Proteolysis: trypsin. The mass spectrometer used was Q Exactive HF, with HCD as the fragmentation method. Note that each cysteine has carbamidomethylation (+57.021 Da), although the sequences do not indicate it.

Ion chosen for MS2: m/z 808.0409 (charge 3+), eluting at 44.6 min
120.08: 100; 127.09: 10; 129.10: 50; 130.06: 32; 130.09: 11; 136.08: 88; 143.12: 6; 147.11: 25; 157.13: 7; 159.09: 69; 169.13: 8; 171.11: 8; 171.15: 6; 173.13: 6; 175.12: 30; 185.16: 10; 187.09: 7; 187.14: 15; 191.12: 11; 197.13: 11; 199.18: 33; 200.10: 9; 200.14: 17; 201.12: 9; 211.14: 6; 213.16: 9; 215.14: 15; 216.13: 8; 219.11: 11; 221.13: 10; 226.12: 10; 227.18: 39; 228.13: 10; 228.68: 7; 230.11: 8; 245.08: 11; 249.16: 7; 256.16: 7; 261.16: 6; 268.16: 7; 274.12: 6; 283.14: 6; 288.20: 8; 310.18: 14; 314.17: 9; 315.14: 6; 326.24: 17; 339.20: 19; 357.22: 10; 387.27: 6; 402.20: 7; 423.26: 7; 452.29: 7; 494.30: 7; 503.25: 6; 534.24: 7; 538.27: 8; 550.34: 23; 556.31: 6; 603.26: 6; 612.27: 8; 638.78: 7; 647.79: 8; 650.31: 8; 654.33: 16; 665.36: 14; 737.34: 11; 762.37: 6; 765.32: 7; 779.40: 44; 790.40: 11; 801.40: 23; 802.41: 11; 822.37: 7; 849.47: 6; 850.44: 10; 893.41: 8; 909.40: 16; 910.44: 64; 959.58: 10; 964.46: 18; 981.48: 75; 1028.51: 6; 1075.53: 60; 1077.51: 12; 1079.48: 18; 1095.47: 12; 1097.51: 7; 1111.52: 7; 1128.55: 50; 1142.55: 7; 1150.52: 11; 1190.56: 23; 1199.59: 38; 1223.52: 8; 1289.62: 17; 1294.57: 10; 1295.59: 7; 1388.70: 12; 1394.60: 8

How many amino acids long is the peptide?
Residues: 21.

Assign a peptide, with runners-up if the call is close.
* SKGETFN[+0.9840]GSWQAFAMNDYVLR: probable, 95%

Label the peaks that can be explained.
175.12 -> y1 | 288.20 -> y2 | 387.27 -> y3 | 550.34 -> y4 | 665.36 -> y5 | 779.40 -> y6 | 910.44 -> y7 | 981.48 -> y8 | 1128.55 -> y9 | 1199.59 -> y10 | 216.13 -> b2 | 402.20 -> b4 | 503.25 -> b5 | 650.31 -> b6 | 822.37 -> b8 | 909.40 -> b9 | 1095.47 -> b10 | 1223.52 -> b11 | 612.27 -> b11²⁺ | 1294.57 -> b12 | 647.79 -> b12²⁺ | 893.41 -> y7-NH3 | 964.46 -> y8-NH3 | 1111.52 -> y9-NH3 | 603.26 -> b11-H2O²⁺ | 638.78 -> b12-H2O²⁺ | 185.16 -> int. VL-CO | 191.12 -> int. AF-CO | 200.10 -> int. QA | 213.16 -> int. VL | 219.11 -> int. AF | 274.12 -> int. SW | 315.14 -> int. WQ | 120.08 -> immonium F | 136.08 -> immonium Y | 159.09 -> immonium W

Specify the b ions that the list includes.
b2, b4, b5, b6, b8, b9, b10, b11 and b12.